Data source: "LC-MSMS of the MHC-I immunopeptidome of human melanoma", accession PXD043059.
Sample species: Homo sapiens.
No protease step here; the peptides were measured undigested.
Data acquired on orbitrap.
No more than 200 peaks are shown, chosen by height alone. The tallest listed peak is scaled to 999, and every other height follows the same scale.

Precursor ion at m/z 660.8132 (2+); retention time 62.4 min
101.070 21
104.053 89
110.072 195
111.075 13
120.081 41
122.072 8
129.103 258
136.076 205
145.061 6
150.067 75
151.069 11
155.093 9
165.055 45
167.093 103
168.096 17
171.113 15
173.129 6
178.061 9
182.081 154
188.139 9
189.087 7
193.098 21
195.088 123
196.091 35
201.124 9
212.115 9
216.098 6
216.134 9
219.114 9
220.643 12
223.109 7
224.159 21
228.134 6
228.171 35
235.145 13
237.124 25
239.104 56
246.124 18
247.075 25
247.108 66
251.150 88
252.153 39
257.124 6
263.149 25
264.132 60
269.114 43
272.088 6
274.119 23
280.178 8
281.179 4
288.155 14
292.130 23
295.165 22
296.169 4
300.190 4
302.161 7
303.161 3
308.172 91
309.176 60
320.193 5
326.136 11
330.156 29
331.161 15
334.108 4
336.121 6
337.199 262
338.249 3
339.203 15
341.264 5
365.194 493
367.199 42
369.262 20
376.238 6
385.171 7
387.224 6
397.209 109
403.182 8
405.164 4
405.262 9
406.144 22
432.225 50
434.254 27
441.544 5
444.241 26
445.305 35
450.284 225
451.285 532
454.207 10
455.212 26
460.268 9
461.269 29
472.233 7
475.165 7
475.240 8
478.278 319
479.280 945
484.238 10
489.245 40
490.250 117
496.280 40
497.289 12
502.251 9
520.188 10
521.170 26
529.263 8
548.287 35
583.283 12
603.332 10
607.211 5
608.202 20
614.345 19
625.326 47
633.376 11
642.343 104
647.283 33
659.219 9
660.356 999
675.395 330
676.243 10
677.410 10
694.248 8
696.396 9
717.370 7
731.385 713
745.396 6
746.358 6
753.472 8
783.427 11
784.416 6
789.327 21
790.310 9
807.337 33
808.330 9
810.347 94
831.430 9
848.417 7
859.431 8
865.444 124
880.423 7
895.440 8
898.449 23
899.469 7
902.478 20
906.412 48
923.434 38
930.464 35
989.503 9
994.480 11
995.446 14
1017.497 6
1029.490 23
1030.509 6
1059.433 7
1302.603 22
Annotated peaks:
  182.08 y(1)
  269.11 y(2)
  397.21 y(3)
  496.28 y(4)
  696.40 y(6)
  783.43 y(7)
  898.45 y(8)
  1029.49 y(9)
  292.13 b(2)
  274.12 b(2)-H2O
  405.16 b(3)-H2O
  406.14 b(3)-NH3
  520.19 b(4)-H2O
  521.17 b(4)-NH3
  608.20 b(5)-NH3
  694.25 b(6)-H2O
  807.34 b(7)-H2O
  906.41 b(8)-H2O
  101.07 a(1)
  264.13 a(2)
  104.05 immonium M
  136.08 immonium Y
First choice: QYMDSSLVKSY - 90%
PTMs: none
Molecular formula: C58H89N13O20S
Calculated mass: 1319.6068 Da
Intensity explained: 11%
Bonds covered: 8 of 10
Taxon: Homo sapiens